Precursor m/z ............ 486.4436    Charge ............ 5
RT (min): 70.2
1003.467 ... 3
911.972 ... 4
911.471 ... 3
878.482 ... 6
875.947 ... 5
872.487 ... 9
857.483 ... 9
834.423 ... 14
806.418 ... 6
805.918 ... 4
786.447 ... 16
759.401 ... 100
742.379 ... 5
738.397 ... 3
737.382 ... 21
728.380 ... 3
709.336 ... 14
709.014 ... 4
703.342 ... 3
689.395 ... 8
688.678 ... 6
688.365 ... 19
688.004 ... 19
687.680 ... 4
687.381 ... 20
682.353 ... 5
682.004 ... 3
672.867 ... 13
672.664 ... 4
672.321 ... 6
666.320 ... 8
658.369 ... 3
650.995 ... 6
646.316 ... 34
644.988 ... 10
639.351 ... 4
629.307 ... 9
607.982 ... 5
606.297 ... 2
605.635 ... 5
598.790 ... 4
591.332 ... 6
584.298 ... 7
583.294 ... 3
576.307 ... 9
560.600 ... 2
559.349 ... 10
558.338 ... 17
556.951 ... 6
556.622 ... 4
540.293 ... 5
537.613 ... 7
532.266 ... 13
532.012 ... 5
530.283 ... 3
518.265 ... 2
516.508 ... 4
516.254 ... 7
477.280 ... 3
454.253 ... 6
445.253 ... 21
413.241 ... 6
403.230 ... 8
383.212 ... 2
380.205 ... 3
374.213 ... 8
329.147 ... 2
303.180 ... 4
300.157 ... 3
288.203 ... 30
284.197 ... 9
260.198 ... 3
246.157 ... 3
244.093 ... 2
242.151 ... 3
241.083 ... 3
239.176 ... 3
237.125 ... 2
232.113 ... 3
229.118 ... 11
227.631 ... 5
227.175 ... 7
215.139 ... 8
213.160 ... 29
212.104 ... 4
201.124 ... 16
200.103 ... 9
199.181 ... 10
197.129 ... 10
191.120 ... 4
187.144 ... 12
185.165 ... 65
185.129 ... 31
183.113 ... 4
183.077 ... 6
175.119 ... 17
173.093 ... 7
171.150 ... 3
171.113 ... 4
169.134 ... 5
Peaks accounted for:
175.119,y1
187.144,a2
197.129,b2-H2O
215.139,b2
227.631,y4 2+
246.157,y2
383.212,y3
454.253,y4
537.613,y13 3+
556.622,y14 3+
556.951,y14 3+ M+1
583.294,y5
591.332,y10 2+
605.635,y15 3+
629.307,y16 3+
672.321,y17 3+
672.867,y11 2+
682.353,y6
728.380,y12-H2O 2+
737.382,y12 2+
805.918,y13 2+
806.418,y13 2+ M+1
834.423,y14 2+
878.482,y8
Peptide: LTAQEAM[Oxidation]GHEYFRPVVEAHAR
Confidence: very high
Elemental formula: C106H162N32O32S | Calculated mass: 2427.1754 Da | Precursor error: +2.6 ppm | Bond coverage: 16 of 20
Likely interfering peptide: IAVEIAAGAR, 2+, precursor 485.79. Ions: b2 185.129, b3 284.197, y3 303.180, y4 374.213, b4 413.241, y5 445.253, y6 558.338, y7 687.381, y8 786.447, y9 857.483

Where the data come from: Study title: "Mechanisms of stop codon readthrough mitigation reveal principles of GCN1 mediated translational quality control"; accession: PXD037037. Species in the dataset: Caenorhabditis elegans and Homo sapiens. Proteins were digested with trypsin. Fragmentation was carried out by HCD, with Q Exactive HF as the instrument.